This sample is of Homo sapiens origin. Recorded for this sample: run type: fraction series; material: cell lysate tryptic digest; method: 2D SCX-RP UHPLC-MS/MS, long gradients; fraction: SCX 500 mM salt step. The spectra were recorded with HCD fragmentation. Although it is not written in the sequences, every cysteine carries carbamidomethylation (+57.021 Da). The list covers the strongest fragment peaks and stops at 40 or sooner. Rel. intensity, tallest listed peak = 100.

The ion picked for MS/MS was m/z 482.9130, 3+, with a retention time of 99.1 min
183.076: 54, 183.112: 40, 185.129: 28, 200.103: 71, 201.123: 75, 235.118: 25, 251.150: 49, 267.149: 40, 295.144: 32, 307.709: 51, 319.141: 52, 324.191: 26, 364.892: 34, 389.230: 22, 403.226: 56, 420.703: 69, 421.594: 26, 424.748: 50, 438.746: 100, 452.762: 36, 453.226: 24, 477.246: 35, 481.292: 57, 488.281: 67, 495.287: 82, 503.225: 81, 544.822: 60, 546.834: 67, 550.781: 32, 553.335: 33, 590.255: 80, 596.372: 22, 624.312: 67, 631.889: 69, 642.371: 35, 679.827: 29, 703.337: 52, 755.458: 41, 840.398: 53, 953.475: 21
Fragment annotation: 319.141 (y2 +HY); 503.225 (y4 +PS); 590.255 (y5 +S); 703.337 (y6 +L); 840.398 (y7 +H); 420.703 (y7^2); 953.475 (y8 +L); 477.246 (y8^2); 550.781 (y9^2 +F); 624.312 (y10^2 +F); 200.103 (b2 +AQ); 679.827 (y11-17^2); 183.076 (b2-17)
Best hit: AQFFLHLSPSHY (99%)
Mods: none
Molecular formula: C70H95N17O17
Matched intensity: 36%
Backbone bonds with an ion: 8 of 11
Protein match: ER membrane protein complex subunit 1 (EMC1, Q8N766)
Protein positions: 289-300